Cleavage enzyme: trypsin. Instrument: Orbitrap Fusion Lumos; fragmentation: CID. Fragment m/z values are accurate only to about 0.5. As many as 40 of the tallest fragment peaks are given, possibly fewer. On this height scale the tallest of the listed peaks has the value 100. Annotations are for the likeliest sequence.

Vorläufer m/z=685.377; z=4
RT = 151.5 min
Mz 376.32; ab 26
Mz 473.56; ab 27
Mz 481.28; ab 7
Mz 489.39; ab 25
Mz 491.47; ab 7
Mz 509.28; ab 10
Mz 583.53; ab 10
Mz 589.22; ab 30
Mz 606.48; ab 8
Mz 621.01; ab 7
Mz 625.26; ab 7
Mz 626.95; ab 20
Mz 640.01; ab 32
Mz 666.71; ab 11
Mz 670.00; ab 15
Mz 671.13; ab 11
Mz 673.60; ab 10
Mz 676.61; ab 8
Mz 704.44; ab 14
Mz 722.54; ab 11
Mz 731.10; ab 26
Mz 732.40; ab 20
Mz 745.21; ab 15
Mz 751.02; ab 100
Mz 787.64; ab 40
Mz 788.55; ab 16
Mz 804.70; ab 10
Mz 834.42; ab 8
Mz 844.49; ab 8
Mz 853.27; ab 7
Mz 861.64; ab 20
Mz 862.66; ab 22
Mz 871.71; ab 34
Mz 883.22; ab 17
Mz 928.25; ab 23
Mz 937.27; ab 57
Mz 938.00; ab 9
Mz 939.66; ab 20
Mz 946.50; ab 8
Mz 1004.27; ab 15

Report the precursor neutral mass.
It is 2737.479 Da, since (m/z − 1.00728) × 4 gives that value.

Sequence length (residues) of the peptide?
The peptide has 17 residues.

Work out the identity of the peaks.
ion	m/z
y1 +K[TMT6plex]	376.32
y2 +L	489.39
y4 +NE	732.40
y7²⁺ +K[TMT6plex]IE	666.71
y8²⁺ +E	731.10
y9²⁺ +F	804.70
b3 +[TMT6plex]-DMI	589.22
b6 +DLE	946.50
b9²⁺ +ANF	640.01
b11²⁺ +EK[TMT6plex]	883.22
b12²⁺ +I	939.66
b13²⁺ +E	1004.27
y5-NH3	844.49
b4 or b10²⁺	704.44
y5 or y10²⁺	861.64

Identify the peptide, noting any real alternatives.
[TMT6plex]-DMIDLEANFEK[TMT6plex]IENELK[TMT6plex]
Match probability: 99%

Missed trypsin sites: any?
Yes, 1; the enzyme did not cut after K11.